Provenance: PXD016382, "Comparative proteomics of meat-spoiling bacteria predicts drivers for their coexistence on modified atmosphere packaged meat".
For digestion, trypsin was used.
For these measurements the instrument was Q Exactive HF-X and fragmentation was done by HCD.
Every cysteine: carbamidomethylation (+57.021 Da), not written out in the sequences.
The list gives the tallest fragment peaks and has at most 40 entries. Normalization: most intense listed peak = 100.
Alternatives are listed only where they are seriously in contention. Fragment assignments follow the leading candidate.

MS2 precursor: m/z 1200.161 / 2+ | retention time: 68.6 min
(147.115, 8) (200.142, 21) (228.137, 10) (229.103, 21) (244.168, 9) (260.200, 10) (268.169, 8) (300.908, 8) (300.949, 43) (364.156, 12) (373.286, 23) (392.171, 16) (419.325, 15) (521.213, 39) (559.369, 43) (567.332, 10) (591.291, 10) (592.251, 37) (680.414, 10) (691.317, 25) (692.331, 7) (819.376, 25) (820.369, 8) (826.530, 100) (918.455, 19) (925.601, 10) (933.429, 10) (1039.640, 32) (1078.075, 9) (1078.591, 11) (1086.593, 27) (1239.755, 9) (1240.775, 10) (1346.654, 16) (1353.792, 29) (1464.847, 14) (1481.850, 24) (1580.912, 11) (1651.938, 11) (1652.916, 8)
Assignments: 826.530 is y7, 559.369 is y4, 521.213 is int. PMYE, 592.251 is int. PMYEA, 1039.640 is y9, 1353.792 is y12, 1086.593 is y19²⁺, 691.317 is int. PMYEAV, 819.376 is b7, 1481.850 is y13, 373.286 is y3, 200.142 is a2, 229.103 is int. PM, 918.455 is b8, 392.171 is int. PMY, 1464.847 is y13-NH3, 364.156 is int. YEA, 1580.912 is y14, 1651.938 is y15, 925.601 is y8, 567.332 is int. PAVWL, 260.200 is y2, 228.137 is b2, 1078.075 is y19-NH3²⁺, 1239.755 is y11, 268.169 is int. VPA, 147.115 is y1
Proposed peptide: NIPMYEAVQNSINVPAVWLLK (99%)
PTMs: none | Chemical formula: C111H175N27O30S | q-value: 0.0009